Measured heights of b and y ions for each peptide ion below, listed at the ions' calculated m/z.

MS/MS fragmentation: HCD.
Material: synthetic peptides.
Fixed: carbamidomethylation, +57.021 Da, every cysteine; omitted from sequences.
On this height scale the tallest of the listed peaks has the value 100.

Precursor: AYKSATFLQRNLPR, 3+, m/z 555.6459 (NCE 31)
175.119 2 y1+
235.108 4 b2+
272.172 1 y2+
328.204 1 y5++
363.203 1 b3+
385.256 1 y3+
392.233 1 y6++
448.775 1 y7++
450.235 3 b4+
499.299 1 y4+
521.272 1 b5+
522.309 2 y8++
572.833 7 y9++
608.352 18 y10++
651.867 100 y11++
697.383 1 b12++
715.915 52 y12++
769.388 1 b7+
797.447 2 y13++
882.472 1 b8+

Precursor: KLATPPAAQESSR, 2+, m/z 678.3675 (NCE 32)
175.119 1 y1+
242.186 4 b2+
262.151 1 y2+
313.223 6 b3+
349.183 3 y3+
414.271 16 b4+
423.209 4 y8++
471.736 31 y9++
478.226 1 y4+
511.324 1 b5+
522.259 1 y10++
606.284 1 y5+
677.321 2 y6+
679.414 1 b7+
748.358 3 y7+
845.411 17 y8+
942.464 100 y9+
1007.552 1 b10+
1043.512 17 y10+
1114.549 31 y11+
1227.633 10 y12+

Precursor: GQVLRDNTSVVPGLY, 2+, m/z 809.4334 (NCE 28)
182.081 2 y1+
186.087 1 b2+
285.156 1 b3+
295.165 9 y2+
352.187 3 y3+
398.240 1 b4+
442.733 1 b8++
449.239 100 y4+
486.249 1 b9++
535.783 3 b10++
548.308 9 y5+
554.341 1 b5+
585.317 2 b11++
610.817 1 y11++
633.844 1 b12++
662.354 2 b13++
669.368 2 b6+
718.896 2 b14++
783.411 1 b7+
884.458 1 b8+
971.490 2 b9+
1070.559 15 b10+
1169.627 85 b11+
1220.627 1 y11+
1323.702 2 b13+
1333.711 1 y12+
1436.786 1 b14+

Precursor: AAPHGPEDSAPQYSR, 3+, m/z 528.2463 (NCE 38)
143.081 13 b2+
175.119 18 y1+
240.134 3 b3+
262.151 5 y2+
325.666 43 y5++
377.193 8 b4+
425.214 31 y3+
434.215 10 b5+
553.273 35 y4+
650.326 100 y5+
660.310 3 b7+
775.337 6 b8+
862.369 11 b9+
933.406 5 b10+

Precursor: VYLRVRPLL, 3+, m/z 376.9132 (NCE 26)
132.102 1 y1+
245.186 1 y2+
263.139 1 b2+
266.666 1 b4++
342.239 1 y3+
376.223 1 b3+
377.258 3 y6++
394.250 1 b6++
433.800 25 y7++
442.777 1 b7++
499.319 2 b8++
515.332 100 y8++
532.324 1 b4+
597.408 1 y5+

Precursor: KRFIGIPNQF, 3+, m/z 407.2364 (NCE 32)
166.086 79 y1+
273.182 3 b4++
285.203 6 b2+
301.692 6 b5++
358.234 47 b6++
406.761 15 b7++
432.272 6 b3+
463.782 8 b8++
527.811 2 b9++
545.356 14 b4+
602.377 78 b5+
715.461 100 b6+
926.557 10 b8+

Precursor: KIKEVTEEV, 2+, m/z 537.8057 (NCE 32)
118.086 78 y1+
242.186 21 b2+
247.129 18 y2+
370.281 11 b3+
414.745 27 b7++
479.266 46 b8++
499.324 13 b4+
598.392 41 b5+
699.440 32 b6+
828.483 100 b7+
833.425 24 y7+
946.509 9 y8+
957.525 63 b8+

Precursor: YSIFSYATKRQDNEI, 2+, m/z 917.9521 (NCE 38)
251.103 100 b2+
774.374 18 y6+
902.469 17 y7+
1003.517 37 y8+
1074.554 67 y9+
1237.617 43 y10+
1324.649 87 y11+
1471.718 57 y12+

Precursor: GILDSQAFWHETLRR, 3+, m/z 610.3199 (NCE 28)
171.113 21 b2+
175.119 3 y1+
284.197 4 b3+
337.701 1 y5++
399.224 1 b4+
406.230 1 y6++
444.304 1 y3+
486.256 1 b5+
499.270 2 y7++
545.352 1 y4+
572.804 5 y8++
608.323 11 y9++
672.352 8 y10++
674.394 1 y5+
715.868 48 y11++
773.381 79 y12++
829.924 100 y13++